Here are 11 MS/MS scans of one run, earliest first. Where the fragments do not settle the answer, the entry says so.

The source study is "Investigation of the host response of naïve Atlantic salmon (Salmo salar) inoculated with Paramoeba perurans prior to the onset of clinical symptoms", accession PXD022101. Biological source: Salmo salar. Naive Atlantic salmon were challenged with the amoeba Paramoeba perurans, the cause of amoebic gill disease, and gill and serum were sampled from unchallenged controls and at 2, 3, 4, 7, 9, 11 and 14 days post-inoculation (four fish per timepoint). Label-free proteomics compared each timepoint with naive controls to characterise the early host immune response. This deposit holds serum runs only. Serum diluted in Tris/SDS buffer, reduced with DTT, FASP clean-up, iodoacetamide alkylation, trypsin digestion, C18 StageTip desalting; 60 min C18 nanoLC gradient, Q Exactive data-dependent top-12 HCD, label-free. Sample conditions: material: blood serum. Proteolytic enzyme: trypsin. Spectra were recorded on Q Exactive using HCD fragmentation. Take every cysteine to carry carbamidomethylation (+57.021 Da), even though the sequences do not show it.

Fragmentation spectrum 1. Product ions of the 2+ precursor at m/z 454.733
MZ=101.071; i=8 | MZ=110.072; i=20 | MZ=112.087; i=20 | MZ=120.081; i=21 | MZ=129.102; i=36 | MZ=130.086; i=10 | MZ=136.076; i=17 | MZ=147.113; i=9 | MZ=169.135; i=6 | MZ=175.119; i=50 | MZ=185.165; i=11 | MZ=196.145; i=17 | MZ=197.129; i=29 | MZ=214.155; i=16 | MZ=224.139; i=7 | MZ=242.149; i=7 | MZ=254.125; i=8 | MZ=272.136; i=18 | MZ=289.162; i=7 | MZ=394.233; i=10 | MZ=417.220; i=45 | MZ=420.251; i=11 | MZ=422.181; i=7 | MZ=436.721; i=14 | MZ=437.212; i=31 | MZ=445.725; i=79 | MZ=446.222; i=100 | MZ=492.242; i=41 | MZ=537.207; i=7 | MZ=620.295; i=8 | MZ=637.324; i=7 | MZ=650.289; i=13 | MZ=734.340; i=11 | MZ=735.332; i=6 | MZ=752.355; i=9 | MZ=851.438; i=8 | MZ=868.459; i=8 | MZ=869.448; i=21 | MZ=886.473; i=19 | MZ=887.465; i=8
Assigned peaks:
- 101.071: a1
- 112.087: imm. R-NH3
- 175.119: y1
- 214.155: a2
- 224.139: b2-H2O
- 242.149: b2
- 272.136: y2-NH3
- 289.162: y2
- 417.220: y3
- 445.725: parent-H2O++
- 446.222: parent-NH3++
- 492.242: b4
- 537.207: y4-NH3
- 620.295: b5
- 650.289: y5-NH3
- 734.340: b6
Peptide: QLLDQNR, carrying a sodium ion in place of a proton (+21.982 Da) at an undetermined site
Assignment confidence: 90%

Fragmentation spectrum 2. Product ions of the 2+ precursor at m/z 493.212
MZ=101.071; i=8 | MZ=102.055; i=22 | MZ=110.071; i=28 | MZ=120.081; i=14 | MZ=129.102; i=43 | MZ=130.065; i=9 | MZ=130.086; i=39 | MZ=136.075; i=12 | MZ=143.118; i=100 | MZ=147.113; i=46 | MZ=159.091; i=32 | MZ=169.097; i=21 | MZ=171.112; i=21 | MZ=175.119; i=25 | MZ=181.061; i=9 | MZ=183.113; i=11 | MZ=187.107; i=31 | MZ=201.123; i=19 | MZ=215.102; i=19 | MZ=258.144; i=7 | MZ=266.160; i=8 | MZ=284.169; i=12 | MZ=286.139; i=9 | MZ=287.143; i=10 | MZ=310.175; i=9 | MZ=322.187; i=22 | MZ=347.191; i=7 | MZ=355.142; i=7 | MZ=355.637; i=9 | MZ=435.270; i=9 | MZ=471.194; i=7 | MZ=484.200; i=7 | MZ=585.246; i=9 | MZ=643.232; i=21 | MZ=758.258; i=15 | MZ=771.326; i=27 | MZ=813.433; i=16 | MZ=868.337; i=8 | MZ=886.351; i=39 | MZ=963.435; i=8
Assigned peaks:
- 102.055: imm. E
- 129.102: y1-H2O
- 130.086: y1-NH3
- 147.113: y1
- 159.091: imm. W
- 187.107: a2
- 215.102: b2
- 258.144: y2-H2O
- 347.191: y3
- 484.200: y4
- 585.246: y5
- 771.326: y6
- 868.337: y7-H2O
- 886.351: y7
Peptide: VDWTDAEK and a sodium ion in place of a proton (+21.982 Da), position not fixed by the fragments
Assignment confidence: 90%

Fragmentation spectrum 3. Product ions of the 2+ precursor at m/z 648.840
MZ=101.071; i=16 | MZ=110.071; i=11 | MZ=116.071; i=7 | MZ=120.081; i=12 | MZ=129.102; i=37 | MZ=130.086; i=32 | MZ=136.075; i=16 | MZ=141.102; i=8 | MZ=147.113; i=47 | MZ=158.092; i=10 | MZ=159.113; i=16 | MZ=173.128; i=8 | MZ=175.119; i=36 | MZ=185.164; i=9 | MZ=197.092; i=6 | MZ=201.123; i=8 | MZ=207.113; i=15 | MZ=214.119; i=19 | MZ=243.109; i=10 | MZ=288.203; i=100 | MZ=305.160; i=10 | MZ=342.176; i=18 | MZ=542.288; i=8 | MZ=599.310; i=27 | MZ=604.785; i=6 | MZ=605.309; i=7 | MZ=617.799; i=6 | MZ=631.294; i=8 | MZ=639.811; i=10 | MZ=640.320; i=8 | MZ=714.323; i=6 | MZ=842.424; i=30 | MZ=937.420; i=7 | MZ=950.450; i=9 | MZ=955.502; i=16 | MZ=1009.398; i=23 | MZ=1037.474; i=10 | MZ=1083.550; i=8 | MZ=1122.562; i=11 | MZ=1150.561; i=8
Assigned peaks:
- 101.071: imm. Q
- 129.102: y1-H2O
- 130.086: y1-NH3
- 147.113: y1
- 197.092: b2-NH3
- 214.119: b2
- 342.176: b3
- 542.288: y10++
- 599.310: b6
- 640.320: parent-NH3++
- 842.424: y8
- 950.450: b9
- 955.502: y9
- 1037.474: b10
- 1083.550: y10
- 1150.561: b11
Peptide: VNQIGSVTESIK plus a sodium ion in place of a proton (+21.982 Da), site not determined
Assignment confidence: 90%

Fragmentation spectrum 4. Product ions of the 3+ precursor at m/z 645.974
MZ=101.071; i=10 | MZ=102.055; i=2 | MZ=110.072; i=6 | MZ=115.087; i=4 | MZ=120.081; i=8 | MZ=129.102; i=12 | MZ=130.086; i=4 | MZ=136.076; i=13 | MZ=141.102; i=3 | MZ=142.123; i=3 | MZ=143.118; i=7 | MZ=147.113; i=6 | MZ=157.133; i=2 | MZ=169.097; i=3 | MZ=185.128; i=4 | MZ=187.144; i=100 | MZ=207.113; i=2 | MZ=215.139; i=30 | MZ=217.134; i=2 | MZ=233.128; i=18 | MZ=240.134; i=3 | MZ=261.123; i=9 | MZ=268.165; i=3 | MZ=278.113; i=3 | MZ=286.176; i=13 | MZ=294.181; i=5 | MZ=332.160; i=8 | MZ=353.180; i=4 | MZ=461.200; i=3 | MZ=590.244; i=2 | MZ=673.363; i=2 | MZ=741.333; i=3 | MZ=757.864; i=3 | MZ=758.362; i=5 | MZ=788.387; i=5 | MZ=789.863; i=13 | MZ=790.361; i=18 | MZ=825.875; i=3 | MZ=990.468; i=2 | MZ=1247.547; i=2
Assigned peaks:
- 102.055: imm. E
- 120.081: imm. F
- 129.102: y1-H2O
- 130.086: y1-NH3
- 136.076: imm. Y
- 141.102: AP-CO internal
- 147.113: y1
- 157.133: LA-CO internal
- 169.097: AP internal
- 185.128: LA internal
- 187.144: a2
- 215.139: b2
- 233.128: PY-CO internal
- 240.134: AAP internal
- 261.123: PY internal
- 268.165: b3-H2O
- 286.176: b3
- 294.181: y2
- 332.160: APY internal
- 461.200: PYAE internal
- 590.244: PYAEE internal
- 790.361: y12++
- 825.875: y13++
- 990.468: y7
Peptide: TLAAPYAEEYKEQ(deam)M(ox)FK
Assignment confidence: 45%
Alternative assignments: TLAAPYAEEYKEQM(ox)FK picked at isotope +1 25%; something else 30%
The extra dalton could be deamidation or an isotope peak.

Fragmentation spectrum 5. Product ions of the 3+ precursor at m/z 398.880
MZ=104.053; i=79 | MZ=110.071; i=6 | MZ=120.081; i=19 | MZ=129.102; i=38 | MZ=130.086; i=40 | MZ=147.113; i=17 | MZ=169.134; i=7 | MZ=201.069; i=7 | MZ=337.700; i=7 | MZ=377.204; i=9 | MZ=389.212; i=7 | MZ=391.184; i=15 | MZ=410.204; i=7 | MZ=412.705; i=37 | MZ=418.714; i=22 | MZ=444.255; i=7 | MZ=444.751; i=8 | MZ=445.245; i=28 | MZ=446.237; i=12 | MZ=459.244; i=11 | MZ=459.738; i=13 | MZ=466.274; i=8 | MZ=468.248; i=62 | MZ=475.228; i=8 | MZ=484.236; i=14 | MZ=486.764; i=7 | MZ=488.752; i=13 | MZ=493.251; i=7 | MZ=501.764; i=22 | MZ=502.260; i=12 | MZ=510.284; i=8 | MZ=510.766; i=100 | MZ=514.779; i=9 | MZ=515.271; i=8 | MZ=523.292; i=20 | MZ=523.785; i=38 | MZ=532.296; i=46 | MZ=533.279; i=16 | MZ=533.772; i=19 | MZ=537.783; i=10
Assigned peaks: none
Peptide: no reliable match

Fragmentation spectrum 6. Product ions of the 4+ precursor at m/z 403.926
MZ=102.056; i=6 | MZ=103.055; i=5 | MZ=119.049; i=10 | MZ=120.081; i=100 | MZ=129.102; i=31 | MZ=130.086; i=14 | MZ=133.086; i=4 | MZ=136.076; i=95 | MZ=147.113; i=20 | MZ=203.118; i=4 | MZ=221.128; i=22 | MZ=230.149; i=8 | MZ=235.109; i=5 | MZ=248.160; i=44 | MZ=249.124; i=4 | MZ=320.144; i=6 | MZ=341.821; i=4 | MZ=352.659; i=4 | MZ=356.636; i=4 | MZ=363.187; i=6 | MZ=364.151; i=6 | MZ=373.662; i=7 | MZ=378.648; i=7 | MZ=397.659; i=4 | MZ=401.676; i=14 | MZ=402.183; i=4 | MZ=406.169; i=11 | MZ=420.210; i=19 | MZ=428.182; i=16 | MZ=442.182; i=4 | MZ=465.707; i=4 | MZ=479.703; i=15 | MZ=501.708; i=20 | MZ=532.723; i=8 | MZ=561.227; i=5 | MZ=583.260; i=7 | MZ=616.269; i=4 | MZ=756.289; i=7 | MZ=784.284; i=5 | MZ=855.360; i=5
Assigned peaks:
- 120.081: imm. F
- 129.102: y1-H2O
- 130.086: y1-NH3
- 136.076: imm. Y
- 147.113: y1
- 221.128: a2
- 230.149: y2-H2O
- 248.160: y2
- 249.124: b2
- 363.187: y3
- 364.151: b3
- 420.210: y4
- 616.269: y11-H2O++
- 756.289: a7
- 784.284: b7
Peptide: TFDPEGVVFYGDTK, carrying a calcium ion in place of two protons (+37.947 Da) at an undetermined site
Assignment confidence: 90%

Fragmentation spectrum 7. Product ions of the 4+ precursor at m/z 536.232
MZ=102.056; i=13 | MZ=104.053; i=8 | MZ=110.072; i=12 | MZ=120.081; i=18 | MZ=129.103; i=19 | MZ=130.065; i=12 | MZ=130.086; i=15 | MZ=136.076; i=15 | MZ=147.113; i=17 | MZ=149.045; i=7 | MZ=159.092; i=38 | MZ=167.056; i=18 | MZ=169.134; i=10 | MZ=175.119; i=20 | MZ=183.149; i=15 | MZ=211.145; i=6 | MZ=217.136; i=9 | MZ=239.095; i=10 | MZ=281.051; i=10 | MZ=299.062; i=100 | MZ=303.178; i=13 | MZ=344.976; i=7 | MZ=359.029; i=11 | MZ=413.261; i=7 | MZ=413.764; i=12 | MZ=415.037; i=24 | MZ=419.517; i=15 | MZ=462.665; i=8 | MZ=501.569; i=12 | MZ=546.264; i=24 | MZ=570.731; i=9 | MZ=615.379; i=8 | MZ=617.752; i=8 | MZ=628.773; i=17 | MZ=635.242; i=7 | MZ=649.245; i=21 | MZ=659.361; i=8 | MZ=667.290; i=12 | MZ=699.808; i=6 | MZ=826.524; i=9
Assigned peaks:
- 102.056: imm. E
- 104.053: imm. M
- 110.072: imm. H
- 120.081: imm. F
- 159.092: imm. W
- 175.119: y1
- 303.178: y2
- 546.264: y4
- 628.773: y9++
- 649.245: b12++
- 699.808: y11++
Peptide: SSHMTEAAAPFEWLNEQR, carrying a potassium ion in place of a proton (+37.956 Da) at an undetermined site
Assignment confidence: 40%
Alternative assignments: something else 60%

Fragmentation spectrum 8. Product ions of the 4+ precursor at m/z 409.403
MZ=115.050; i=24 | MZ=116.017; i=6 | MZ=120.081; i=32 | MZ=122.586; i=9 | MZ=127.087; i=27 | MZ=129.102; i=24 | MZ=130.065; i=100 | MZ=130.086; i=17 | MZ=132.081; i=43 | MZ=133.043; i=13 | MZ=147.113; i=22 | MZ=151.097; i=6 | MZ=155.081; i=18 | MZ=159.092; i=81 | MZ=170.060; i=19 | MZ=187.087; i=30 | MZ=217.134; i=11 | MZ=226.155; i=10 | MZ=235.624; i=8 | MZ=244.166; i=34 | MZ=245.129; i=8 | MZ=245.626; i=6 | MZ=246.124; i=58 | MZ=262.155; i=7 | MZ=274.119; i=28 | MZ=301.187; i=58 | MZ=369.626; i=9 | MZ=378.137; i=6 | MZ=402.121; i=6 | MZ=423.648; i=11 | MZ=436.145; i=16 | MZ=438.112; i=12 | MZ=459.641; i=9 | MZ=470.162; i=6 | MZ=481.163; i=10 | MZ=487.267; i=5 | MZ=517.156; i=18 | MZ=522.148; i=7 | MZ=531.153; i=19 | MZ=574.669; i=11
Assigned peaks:
- 120.081: imm. F
- 122.586: y2++
- 127.087: GP-CO internal
- 129.102: y1-H2O
- 130.086: y1-NH3
- 133.043: imm. C(cam)
- 147.113: y1
- 151.097: y3++
- 155.081: GP internal
- 159.092: imm. W
- 217.134: PF-CO internal
- 226.155: y2-H2O
- 235.624: y4-NH3++
- 244.166: y2
- 245.129: PF internal
- 246.124: a2
- 274.119: b2
- 301.187: y3
- 369.626: y6-NH3++
- 378.137: y6++
- 470.162: y8-H2O++
- 487.267: y4
Peptide: SWPFCSDDDWGPK and a calcium ion in place of two protons (+37.947 Da), position not fixed by the fragments
Assignment confidence: 90%

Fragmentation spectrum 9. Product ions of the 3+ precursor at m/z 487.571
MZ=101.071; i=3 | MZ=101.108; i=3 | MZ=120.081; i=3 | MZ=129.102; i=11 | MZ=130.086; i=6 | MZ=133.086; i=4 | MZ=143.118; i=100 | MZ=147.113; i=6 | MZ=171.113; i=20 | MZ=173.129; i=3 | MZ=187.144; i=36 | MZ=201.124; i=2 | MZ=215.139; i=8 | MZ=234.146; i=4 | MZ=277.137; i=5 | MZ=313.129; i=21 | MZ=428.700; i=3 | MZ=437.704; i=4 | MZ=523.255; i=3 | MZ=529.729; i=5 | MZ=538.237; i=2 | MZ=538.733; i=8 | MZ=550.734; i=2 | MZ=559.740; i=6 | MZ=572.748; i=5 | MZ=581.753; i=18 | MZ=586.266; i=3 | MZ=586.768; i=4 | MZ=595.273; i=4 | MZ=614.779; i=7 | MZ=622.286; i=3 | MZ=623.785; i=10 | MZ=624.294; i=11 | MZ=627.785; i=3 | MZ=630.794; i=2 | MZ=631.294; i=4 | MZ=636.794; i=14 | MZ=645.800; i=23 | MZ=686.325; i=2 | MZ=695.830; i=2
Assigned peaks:
- 101.108: imm. K
- 129.102: y1-H2O
- 130.086: y1-NH3
- 143.118: a2
- 147.113: y1
- 171.113: b2
- 173.129: VT-CO internal
- 187.144: TI-CO internal
- 201.124: VT internal
- 215.139: TI internal
- 234.146: y2
- 523.255: y5
- 529.729: y10-H2O++
- 538.733: y10++
- 586.266: y11-H2O++
- 586.768: y11-NH3++
- 595.273: y11++
- 636.794: y12-H2O++
- 645.800: y12++
- 686.325: y13-H2O++
Peptide: AVTISDVITSMASK with a calcium ion in place of two protons (+37.947 Da) (unlocalised)
Assignment confidence: 90%

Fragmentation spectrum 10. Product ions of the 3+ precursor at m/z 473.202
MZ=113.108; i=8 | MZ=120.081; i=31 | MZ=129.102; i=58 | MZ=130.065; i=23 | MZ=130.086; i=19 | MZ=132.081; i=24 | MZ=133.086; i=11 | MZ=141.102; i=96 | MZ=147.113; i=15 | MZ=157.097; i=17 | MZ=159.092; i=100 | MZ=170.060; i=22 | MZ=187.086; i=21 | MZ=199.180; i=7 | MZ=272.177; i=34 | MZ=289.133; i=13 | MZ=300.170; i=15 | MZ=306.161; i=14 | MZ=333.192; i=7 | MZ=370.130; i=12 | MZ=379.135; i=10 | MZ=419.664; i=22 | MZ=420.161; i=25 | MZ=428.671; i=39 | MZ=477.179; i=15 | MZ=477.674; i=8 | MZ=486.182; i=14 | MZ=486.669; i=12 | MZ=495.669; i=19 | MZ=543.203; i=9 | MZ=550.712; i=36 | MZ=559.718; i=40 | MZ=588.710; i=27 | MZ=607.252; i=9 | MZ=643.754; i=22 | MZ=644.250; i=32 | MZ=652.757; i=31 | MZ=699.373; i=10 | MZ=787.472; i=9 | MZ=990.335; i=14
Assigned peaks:
- 120.081: imm. F
- 129.102: y1-H2O
- 130.086: y1-NH3
- 147.113: y1
- 159.092: imm. W
- 272.177: a2
- 300.170: b2
- 333.192: y2
- 370.130: y5-H2O++
- 379.135: y5++
- 419.664: y6-H2O++
- 420.161: y6-NH3++
- 428.671: y6++
- 477.179: y7-H2O++
- 477.674: y7-NH3++
- 486.182: y7++
- 550.712: y8-H2O++
- 559.718: y8++
- 643.754: y9-H2O++
- 644.250: y9-NH3++
- 652.757: y9++
Peptide: LWFDVPCEWK + a calcium ion in place of two protons (+37.947 Da) (site open)
Assignment confidence: 90%

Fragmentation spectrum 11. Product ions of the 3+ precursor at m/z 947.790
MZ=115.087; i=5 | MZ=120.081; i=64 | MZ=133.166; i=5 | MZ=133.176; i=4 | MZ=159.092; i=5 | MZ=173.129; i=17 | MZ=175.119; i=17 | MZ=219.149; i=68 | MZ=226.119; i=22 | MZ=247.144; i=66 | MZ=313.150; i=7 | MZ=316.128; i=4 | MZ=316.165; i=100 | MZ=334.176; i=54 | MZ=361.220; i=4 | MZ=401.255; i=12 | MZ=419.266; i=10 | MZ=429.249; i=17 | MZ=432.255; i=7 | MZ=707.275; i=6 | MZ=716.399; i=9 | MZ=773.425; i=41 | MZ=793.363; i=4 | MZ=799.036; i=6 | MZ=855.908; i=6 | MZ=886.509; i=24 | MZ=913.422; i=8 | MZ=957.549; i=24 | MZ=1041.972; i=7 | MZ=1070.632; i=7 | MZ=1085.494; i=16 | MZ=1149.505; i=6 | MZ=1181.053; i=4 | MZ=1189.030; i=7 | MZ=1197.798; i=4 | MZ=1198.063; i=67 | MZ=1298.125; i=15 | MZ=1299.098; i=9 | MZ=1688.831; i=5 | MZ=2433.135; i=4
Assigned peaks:
- 120.081: imm. F
- 159.092: imm. W
- 175.119: y1
- 219.149: a2
- 226.119: PQ internal
- 247.144: b2
- 313.150: PQS internal
- 316.165: b3-H2O
- 334.176: b3
- 361.220: y3
- 429.249: b4-H2O
- 432.255: y4
- 716.399: y7
- 773.425: y8
- 855.908: y16++
- 886.509: y9
- 913.422: y17++
- 957.549: y10
- 1041.972: y19++
- 1070.632: y11
- 1085.494: y20++
- 1198.063: y22++
- 1298.125: y24++
Peptide: FVSIPQSWADSEQNCLALGGNLASVR, carrying a sodium ion in place of a proton (+21.982 Da) at an undetermined site
Assignment confidence: 90%